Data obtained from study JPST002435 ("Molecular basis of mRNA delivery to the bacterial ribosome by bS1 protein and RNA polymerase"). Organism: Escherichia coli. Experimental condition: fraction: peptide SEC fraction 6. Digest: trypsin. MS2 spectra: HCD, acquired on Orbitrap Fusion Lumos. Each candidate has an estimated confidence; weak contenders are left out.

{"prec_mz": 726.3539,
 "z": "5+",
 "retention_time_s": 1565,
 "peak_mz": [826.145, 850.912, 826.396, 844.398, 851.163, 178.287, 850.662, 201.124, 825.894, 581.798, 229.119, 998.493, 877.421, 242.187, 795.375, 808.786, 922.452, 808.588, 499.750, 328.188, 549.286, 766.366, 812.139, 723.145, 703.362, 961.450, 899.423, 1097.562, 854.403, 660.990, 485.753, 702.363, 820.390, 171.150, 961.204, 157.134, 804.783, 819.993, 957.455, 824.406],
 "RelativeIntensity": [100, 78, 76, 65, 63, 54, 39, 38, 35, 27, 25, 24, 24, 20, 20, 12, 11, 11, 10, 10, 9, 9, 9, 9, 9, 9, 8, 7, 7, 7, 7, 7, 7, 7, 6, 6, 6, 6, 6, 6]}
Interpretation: DLVGERDNVVFSC[+57.0215]GVHPLNQNDPYDVEDLRR
Est. probability: 0.90
PTMs: carbamidomethylation on C13
Precursor error: +4.4 ppm
Explained intensity: 33%
Bonds covered: 10 of 30
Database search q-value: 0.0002
Source protein: Uncharacterized metal-dependent hydrolase YcfH (ycfH, P0AFQ9)
Taxon: Escherichia coli
Order taken from the database: D1-L2, G4-N8, C13-V15, P17-D22, P23-R31
Annotation: a_2 201.12 | b_2 229.12 | b_3 328.19 | b_9 2+ 499.75 | b_10 2+ 549.29 | y_9 2+ 581.80 | y_16 3+ 660.99 | y_19 3+ 766.37 | y_20 3+ 795.38 | y_21 3+ 844.40 | y_22 3+ 877.42 | b_8 899.42 | y_15 2+ 922.45 | b_9 998.49 | b_10 1097.56